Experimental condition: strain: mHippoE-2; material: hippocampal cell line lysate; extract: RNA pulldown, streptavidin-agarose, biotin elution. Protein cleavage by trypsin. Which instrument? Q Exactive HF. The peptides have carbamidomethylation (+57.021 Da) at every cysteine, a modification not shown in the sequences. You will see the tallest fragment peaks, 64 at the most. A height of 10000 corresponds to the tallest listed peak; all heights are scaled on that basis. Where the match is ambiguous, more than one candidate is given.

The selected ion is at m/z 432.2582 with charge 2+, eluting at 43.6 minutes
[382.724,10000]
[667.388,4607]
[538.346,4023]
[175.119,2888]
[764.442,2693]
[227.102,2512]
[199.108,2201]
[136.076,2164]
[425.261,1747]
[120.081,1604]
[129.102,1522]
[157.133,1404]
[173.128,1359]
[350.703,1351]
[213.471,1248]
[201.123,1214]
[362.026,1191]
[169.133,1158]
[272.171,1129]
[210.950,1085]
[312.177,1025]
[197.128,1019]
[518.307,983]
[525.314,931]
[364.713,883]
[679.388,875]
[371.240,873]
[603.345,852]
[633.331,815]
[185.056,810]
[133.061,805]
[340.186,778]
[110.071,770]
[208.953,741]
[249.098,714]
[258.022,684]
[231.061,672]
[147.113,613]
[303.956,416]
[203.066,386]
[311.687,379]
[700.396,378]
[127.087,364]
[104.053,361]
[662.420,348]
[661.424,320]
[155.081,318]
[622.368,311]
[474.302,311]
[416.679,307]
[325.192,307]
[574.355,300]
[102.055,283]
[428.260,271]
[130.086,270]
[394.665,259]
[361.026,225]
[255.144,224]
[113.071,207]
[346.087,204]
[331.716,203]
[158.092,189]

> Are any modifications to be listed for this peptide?
No, there is none to report.

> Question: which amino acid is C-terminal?
Arginine (R)

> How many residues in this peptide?
Its length is 7 residues.

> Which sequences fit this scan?
VPELLHR 0.99

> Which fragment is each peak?
| m/z | ion |
|---|---|
| 382.724 | y6++ |
| 667.388 | y5+ |
| 538.346 | y4+ |
| 175.119 | y1+ |
| 764.442 | y6+ |
| 227.102 | int. PE |
| 199.108 | int. PE-CO |
| 425.261 | y3+ |
| 169.133 | a2+ |
| 312.177 | y2+ |
| 197.128 | b2+ |
| 340.186 | int. PEL |
| 110.071 | imm H |
| 325.192 | y5-H2O++ |
| 102.055 | imm E |
| 158.092 | y1-NH3+ |

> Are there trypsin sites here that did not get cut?
The peptide contains none.

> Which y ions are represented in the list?
y1, y2, y3, y4, y5 and y6.